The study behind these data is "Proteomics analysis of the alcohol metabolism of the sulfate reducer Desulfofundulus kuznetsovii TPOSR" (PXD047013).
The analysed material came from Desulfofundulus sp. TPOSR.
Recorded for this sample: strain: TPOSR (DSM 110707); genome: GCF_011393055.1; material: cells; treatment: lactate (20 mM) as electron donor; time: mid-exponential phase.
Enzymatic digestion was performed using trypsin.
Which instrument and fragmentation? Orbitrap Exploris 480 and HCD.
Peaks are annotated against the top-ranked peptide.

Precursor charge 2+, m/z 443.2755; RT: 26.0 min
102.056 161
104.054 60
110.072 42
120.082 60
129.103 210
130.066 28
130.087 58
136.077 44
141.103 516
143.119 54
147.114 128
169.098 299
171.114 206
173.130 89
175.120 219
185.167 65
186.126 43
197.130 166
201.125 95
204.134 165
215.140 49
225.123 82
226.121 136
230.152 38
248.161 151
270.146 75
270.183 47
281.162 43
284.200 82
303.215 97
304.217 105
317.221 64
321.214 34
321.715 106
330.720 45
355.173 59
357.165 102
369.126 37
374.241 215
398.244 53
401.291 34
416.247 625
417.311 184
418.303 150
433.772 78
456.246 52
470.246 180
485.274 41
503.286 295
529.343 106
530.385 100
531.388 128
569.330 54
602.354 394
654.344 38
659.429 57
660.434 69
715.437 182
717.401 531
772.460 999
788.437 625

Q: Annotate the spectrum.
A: y1 = 147.11; y2 = 204.13; y3 = 317.22; y4 = 374.24; y5 = 503.29; y6 = 602.35; y7 = 715.44; y8 = 772.46; b2 = 171.11; b3 = 284.20; b6 = 569.33; y1-H2O = 129.10; y1-NH3 = 130.09; y2-H2O = 186.13; y5-H2O = 485.27; a2 = 143.12; internal GLV = 270.18; E immonium = 102.06

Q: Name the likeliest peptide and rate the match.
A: IGLVEGLGK
Conf.: secure

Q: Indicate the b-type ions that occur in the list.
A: b2, b3 and b6.

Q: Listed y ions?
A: y1, y2, y3, y4, y5, y6, y7 and y8.